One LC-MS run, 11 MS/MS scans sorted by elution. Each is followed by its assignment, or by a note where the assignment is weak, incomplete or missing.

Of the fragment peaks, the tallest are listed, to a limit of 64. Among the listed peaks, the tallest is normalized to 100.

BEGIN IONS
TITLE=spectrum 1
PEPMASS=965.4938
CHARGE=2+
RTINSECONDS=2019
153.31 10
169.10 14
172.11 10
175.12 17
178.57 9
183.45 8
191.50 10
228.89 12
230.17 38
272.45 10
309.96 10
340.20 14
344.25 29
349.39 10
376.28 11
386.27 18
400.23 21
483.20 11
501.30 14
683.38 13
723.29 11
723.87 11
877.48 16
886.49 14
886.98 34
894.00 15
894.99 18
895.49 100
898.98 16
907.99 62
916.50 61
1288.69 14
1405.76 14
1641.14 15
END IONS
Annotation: none
Shortlist: unidentified

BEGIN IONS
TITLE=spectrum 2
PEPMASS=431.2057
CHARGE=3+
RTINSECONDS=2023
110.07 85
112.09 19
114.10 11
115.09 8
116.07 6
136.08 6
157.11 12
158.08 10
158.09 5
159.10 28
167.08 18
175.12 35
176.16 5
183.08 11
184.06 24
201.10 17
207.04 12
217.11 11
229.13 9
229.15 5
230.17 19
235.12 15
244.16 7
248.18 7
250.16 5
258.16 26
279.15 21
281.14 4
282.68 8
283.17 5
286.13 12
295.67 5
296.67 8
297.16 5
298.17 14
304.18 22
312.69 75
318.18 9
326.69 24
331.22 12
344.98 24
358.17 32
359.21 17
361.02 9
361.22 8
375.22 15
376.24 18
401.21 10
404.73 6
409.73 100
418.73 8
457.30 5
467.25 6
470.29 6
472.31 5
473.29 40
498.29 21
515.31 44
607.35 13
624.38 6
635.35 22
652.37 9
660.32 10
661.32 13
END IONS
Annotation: none
Shortlist: no peptide assigned

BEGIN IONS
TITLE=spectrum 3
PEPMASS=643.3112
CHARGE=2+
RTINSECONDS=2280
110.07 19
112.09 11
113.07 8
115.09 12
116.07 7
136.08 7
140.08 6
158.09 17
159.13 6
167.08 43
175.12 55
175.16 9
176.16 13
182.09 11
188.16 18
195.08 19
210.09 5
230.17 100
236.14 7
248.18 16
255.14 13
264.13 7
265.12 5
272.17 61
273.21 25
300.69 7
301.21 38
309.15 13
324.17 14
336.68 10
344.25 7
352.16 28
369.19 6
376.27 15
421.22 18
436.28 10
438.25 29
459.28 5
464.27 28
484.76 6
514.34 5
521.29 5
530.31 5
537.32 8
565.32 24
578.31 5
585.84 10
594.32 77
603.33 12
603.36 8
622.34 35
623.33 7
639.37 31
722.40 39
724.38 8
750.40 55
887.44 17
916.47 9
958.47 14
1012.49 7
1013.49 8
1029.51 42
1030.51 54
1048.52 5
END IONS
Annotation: {"175.12": "y1 +R", "603.33": "y4 +IWE", "301.21": "b1 +(tmt)-A", "158.09": "y1-NH3", "887.44": "y7-H3PO4", "273.21": "a1", "594.32": "p-H3PO4++", "112.09": "R-NH3 immonium", "230.17": "intact tag"}
Shortlist:
1) (tmt)-ASQS(ph)IWER (0.40)
2) (tmt)-AS(ph)QSIWER (0.05)
Localization is not certain.

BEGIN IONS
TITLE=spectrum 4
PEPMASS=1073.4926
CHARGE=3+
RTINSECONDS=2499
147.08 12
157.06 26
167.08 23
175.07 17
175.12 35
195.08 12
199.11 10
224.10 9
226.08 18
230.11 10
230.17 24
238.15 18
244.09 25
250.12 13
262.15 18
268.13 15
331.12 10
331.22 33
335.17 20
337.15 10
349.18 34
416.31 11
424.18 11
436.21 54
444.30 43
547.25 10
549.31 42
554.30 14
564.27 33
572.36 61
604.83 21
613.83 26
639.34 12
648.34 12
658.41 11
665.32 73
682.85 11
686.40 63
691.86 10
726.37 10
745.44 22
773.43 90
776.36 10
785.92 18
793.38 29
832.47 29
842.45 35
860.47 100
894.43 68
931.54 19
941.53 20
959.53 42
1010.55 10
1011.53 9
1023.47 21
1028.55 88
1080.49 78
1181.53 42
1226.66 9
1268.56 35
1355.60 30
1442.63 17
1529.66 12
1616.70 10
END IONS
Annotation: none
Shortlist: no peptide assigned

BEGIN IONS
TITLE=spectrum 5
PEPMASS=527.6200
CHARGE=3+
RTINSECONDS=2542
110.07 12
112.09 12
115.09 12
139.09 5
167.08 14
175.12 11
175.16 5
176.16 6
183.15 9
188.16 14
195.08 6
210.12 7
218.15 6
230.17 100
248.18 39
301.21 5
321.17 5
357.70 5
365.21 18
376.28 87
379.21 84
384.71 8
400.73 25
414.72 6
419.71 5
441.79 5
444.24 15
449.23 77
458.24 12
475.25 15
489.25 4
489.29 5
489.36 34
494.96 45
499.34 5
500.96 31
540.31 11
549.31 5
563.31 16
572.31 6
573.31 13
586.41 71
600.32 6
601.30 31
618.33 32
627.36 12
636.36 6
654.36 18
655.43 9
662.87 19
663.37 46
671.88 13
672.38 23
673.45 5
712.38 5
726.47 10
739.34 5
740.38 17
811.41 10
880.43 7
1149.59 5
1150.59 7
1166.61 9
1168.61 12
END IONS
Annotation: none
Shortlist: unknown

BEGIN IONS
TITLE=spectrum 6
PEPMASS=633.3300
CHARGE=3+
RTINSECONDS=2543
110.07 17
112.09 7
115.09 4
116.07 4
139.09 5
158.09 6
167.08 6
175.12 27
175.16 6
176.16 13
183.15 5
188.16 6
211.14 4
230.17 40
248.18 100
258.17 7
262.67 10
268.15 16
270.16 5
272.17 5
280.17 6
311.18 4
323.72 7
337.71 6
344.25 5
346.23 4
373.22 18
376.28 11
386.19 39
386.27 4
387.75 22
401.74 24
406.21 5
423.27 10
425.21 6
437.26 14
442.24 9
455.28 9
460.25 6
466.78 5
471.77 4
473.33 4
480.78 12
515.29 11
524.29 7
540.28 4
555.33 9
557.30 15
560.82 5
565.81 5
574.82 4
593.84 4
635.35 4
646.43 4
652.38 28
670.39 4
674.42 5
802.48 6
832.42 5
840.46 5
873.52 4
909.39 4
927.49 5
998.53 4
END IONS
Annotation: {"175.12": "y1 +R", "373.22": "y3 +PT", "460.25": "y4 +S", "832.42": "y7 +RES", "386.27": "b1 +(tmt)-R", "258.17": "b2++ +E", "158.09": "y1-NH3", "442.24": "y4-H2O", "112.09": "R-NH3 immonium", "230.17": "intact tag"}
Shortlist:
1) (tmt)-REMVYASRESSPTR (0.80)

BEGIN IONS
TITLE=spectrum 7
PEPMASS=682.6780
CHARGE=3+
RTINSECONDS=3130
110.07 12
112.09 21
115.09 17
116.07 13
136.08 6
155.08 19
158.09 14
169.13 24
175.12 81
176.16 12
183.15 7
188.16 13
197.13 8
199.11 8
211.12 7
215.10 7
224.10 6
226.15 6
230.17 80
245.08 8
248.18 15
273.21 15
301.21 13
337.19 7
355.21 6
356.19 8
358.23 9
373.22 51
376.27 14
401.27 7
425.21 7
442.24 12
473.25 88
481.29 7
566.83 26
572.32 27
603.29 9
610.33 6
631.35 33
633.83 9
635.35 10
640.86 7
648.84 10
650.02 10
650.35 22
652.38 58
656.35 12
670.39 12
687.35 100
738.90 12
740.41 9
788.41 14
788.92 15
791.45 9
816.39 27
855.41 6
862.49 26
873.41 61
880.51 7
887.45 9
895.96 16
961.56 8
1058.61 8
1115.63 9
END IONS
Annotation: none
Shortlist: not identified

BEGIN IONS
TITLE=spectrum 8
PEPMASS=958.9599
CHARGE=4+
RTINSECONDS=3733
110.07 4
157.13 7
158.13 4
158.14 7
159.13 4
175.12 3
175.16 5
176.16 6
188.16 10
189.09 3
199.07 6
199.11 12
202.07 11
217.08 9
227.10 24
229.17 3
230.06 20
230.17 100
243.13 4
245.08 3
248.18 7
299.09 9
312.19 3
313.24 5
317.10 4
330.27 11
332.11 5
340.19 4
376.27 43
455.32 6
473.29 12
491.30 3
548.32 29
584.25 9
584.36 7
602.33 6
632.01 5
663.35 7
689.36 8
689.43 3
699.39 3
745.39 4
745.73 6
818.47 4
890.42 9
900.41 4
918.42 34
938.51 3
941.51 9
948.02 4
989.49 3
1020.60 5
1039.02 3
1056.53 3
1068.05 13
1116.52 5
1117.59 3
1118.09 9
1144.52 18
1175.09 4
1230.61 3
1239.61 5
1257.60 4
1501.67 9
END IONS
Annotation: none
Shortlist: no reliable match

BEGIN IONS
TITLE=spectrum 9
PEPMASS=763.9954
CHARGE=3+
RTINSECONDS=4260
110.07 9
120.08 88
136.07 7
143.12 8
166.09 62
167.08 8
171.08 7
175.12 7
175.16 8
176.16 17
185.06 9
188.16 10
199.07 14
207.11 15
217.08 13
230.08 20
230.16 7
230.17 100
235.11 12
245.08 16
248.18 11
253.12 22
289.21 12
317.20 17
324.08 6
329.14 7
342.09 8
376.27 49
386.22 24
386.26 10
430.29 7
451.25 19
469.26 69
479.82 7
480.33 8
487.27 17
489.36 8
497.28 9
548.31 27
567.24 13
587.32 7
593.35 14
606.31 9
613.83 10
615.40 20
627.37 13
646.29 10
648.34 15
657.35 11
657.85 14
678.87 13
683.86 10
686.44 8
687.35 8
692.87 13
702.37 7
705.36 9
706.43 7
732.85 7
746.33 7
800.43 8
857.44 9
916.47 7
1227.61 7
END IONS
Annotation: none
Shortlist: unidentified

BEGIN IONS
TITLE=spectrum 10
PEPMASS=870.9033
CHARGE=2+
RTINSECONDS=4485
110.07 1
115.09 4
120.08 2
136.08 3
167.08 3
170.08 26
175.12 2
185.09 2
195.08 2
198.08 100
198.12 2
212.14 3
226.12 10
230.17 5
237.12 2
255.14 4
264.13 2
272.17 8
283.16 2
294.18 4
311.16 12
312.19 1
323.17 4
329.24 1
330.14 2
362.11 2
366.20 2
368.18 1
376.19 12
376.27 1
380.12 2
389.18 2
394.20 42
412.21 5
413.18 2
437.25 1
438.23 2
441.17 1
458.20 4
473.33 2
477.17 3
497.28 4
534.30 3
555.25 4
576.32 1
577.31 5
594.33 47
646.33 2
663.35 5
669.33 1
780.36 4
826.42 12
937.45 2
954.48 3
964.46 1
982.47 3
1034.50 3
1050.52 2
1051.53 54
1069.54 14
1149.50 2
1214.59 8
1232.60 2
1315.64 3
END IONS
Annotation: {"175.12": "y1 +R", "272.17": "y2 +P", "497.28": "y5 +GAP", "594.33": "y6 +P", "255.14": "y2-NH3", "577.31": "y6-NH3", "663.35": "y7-H3PO4", "230.17": "intact tag"}
Shortlist:
1) (tmt)-T(ph)VARGDAS(ph)PGAPPR (0.65)

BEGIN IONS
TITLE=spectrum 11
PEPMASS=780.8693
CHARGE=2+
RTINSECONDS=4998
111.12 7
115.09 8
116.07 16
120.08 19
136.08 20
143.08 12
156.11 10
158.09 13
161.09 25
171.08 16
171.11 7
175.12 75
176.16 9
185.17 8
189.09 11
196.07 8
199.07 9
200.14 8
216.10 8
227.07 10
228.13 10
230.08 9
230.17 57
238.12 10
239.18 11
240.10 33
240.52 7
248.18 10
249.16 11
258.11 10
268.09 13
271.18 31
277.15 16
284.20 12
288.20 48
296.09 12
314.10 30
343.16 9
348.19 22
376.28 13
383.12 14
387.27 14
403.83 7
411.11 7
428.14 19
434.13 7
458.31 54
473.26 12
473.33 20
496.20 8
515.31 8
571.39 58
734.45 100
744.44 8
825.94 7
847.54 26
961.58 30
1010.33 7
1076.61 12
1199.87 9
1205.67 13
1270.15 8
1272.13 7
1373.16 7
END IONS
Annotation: none
Shortlist: no confident match

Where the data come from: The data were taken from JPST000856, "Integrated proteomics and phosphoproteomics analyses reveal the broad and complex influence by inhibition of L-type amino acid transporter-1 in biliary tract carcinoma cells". Species: Homo sapiens. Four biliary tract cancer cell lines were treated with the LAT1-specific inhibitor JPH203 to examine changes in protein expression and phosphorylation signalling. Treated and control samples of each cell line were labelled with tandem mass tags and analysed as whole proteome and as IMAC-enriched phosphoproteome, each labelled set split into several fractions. The sample: strain: KKU-213; material: biliary tract cancer cells; extract: IMAC phosphopeptide enrichment. Proteins were cut into peptides with trypsin. Mass spectrometer: Q Exactive.